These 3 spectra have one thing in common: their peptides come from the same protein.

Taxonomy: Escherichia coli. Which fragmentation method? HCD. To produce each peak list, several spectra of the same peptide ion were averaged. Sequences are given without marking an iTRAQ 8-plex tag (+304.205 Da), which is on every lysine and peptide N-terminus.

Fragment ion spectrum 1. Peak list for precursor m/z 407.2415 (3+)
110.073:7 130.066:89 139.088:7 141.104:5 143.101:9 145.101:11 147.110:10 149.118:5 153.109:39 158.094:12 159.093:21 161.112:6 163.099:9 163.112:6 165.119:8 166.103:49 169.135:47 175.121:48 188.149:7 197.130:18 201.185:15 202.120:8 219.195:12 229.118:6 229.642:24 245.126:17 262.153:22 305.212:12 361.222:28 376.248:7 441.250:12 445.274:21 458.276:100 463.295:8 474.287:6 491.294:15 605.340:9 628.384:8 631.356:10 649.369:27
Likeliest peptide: WTGIPVSR
Confidence: 0.99
Lower-ranked matches: -
Peak identities:
- 158.094: y_1-17
- 159.093: immonium W
- 169.135: internal-PV-28
- 175.121: y_1
- 197.130: internal-PV
- 229.642: y_4(2+)
- 245.126: y_2-17
- 262.153: y_2
- 305.212: intact tag
- 361.222: y_3
- 441.250: y_4-17
- 458.276: y_4
- 491.294: b_1
- 628.384: y_6
- 631.356: b_3-18
- 649.369: b_3

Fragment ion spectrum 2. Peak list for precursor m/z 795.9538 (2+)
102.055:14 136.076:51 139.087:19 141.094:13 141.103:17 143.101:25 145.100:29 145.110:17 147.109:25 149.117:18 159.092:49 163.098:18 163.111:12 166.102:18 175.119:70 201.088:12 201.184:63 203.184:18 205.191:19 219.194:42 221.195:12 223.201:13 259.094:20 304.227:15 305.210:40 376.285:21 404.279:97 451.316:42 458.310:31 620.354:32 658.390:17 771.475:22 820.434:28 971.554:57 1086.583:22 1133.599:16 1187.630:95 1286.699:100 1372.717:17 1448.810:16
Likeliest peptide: VTDAEIAEVLAR
Confidence: 0.99
Lower-ranked matches: -
Peak identities:
- 102.055: immonium E
- 175.119: y_1
- 201.088: internal-AE
- 305.210: intact tag
- 376.285: a_1
- 404.279: b_1
- 458.310: y_4
- 620.354: b_3
- 658.390: y_6
- 771.475: y_7
- 820.434: b_5
- 971.554: y_9
- 1086.583: y_10
- 1133.599: b_8
- 1187.630: y_11

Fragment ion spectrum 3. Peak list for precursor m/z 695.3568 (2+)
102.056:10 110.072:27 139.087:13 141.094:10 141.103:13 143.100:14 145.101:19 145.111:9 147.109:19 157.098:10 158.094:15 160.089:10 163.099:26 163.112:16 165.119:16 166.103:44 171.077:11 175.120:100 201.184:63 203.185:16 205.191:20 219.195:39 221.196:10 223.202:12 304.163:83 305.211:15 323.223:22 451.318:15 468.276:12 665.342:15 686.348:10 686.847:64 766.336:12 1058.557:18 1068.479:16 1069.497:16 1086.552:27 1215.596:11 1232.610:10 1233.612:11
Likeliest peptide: YRGEFEER
Confidence: 0.99
Lower-ranked matches: -
Peak identities:
- 102.056: immonium E
- 158.094: y_1-17
- 175.120: y_1
- 304.163: y_2
- 305.211: intact tag
- 468.276: b_1
- 686.348: p-18(2+)
- 686.847: p-17(2+)
- 766.336: y_6
- 1058.557: a_6
- 1086.552: b_6
- 1215.596: b_7

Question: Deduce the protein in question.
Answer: Chaperone protein ClpB (clpB, P63284).

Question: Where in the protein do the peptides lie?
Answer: YRGEFEER (251-258), VTDAEIAEVLAR (531-542), WTGIPVSR (543-550).

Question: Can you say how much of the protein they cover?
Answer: 3%, that is 28 of 857 residues.